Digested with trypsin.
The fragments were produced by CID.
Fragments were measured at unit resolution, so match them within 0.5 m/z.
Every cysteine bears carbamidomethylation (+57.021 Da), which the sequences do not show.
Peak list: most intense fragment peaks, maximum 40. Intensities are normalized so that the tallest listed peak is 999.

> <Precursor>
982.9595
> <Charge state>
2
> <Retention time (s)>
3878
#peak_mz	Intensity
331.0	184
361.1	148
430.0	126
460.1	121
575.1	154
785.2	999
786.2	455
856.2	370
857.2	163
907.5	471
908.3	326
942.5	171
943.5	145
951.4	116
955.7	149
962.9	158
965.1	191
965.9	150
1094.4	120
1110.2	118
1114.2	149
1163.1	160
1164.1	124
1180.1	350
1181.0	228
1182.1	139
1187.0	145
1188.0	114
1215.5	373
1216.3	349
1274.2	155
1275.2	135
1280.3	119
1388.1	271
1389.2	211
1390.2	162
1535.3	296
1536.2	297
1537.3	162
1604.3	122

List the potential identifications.
CGLVFNCEEAPLDVDVK
Posterior probability: 99%

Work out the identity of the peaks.
mz,ion
331.0,b3
361.1,y3
430.0,b4
460.1,y4
575.1,y5
785.2,y7
786.2,y7 isotope
856.2,y8
857.2,y8 isotope
1114.2,y10
1163.1,b10-NH3
1164.1,b10-NH3 isotope
1180.1,b10
1181.0,b10 isotope
1274.2,y11
1275.2,y11 isotope
1388.1,y12
1389.2,y12 isotope
1535.3,y13
1536.2,y13 isotope
1604.3,b14

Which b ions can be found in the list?
b3, b4, b10 and b14.

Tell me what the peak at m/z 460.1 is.
The signal at m/z 460.1 corresponds to y4, namely the last 4 residues (VDVK), charge 1+.

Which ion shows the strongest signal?
The peak at m/z 785.2 comes from y7, that is, the last 7 residues (PLDVDVK), charge 1+.